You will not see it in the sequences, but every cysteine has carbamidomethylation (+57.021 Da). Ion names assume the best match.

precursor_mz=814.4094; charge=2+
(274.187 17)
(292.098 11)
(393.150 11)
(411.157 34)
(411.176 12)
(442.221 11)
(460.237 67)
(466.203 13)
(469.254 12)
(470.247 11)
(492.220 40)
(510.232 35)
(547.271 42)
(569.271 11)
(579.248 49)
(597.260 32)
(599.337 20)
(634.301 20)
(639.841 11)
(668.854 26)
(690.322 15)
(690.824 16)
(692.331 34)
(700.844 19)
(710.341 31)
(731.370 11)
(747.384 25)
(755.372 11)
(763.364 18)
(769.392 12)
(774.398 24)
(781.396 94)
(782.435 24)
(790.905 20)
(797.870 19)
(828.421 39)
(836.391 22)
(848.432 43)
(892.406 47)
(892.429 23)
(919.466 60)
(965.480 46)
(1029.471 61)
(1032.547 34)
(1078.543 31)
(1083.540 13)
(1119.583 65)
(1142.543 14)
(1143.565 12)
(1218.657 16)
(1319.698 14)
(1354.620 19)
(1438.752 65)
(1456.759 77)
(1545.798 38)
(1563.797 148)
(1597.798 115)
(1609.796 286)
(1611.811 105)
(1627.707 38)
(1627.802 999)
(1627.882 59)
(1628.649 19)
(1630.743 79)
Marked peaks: y2 +VR at 274.187, y8 at 892.429, y9 +H at 1029.471, y10 +I at 1142.543, b6 at 599.337, b13 at 1354.620, y8-CH4SO at 828.421, y9-CH4SO at 965.480, p at 1627.802
Hits:
1. EVGTVIHGEM[Oxidation]IGDVR [90%]
Modifications: oxidation on M10
Calculated mass: 1626.8036 Da
Precursor error: +0.4 ppm
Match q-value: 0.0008
Residues whose order the peaks leave open: E1-V5, G8-D13, V14-R15

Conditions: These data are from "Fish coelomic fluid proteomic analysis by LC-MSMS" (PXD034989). Digestion enzyme: trypsin. The instrument was timsTOF Pro.